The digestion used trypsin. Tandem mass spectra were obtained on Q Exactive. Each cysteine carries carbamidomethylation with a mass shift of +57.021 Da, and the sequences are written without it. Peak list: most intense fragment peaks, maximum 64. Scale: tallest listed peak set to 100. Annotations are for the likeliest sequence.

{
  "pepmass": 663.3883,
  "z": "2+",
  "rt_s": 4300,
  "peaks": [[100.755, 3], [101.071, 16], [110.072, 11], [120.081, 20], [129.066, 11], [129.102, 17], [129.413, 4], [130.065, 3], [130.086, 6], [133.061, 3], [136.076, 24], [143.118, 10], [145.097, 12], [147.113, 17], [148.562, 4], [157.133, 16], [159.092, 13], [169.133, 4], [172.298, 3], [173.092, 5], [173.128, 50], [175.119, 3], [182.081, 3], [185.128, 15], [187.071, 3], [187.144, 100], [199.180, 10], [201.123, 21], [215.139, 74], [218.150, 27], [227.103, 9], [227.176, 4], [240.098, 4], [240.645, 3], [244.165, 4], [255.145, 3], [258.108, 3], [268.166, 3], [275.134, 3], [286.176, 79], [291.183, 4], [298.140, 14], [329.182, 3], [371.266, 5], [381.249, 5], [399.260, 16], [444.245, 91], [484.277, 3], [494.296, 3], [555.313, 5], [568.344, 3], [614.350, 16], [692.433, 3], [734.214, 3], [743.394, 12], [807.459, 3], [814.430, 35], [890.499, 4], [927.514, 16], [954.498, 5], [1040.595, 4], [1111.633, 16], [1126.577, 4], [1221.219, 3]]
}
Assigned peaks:
ion	m/z
y1 +K	147.113
y2 +A	218.150
y4 +PE	444.245
y6 +GI	614.350
y7 +E	743.394
y8 +A	814.430
y9 +I	927.514
y10 +I	1040.595
y11 +A	1111.633
b2 +TI	215.139
b3 +A	286.176
b4 +I	399.260
y1-H2O	129.102
y1-NH3	130.086
y2-NH3	201.123
y3-H2O	329.182
b3-H2O	268.166
b4-H2O	381.249
a2	187.144
a4	371.266
int(IA-CO)	157.133
int(IA)	185.128
int(EG)	187.071
int(II-CO)	199.180
int(PE)	227.103
int(II)	227.176
int(AEG-H2O)	240.098
int(AEG)	258.108
int(PEA)	298.140
Assignment: TIAIIAEGIPEAK
Probability correct: 99%
PTMs: none
Elemental formula: C60H104N14O19
Monoisotopic mass: 1324.7602 Da
Mass error: +1.4 ppm
Explained intensity: 72%
Backbone bonds with an ion: 9 of 12
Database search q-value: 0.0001
Observed mass: 1324.762 Da